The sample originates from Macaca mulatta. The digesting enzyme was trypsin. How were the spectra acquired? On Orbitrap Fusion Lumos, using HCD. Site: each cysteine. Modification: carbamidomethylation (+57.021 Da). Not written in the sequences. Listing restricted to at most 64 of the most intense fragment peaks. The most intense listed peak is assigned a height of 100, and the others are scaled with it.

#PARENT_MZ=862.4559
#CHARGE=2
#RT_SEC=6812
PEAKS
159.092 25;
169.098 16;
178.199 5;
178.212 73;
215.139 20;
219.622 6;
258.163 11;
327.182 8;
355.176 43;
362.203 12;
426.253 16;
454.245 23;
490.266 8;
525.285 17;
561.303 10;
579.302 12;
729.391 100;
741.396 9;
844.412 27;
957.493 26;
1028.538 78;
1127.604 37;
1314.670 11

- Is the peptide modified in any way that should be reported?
  No, there is none to report.

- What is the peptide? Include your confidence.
  EIPAWVALDPAAQNTK
Confidence: 99%

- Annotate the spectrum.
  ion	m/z
Imm-W	159.09
internal PA	169.10
a2	215.14
internal PAW	355.18
y3	362.20
internal PAWV	454.25
y4	490.27
internal PAWVA	525.29
y5	561.30
b5-H2O	579.30
y7	729.39
y14^2	741.40
y8	844.41
y9	957.49
y10	1028.54
y11	1127.60

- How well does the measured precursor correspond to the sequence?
  The calculated m/z is 862.4543, so the error is +1.8 ppm.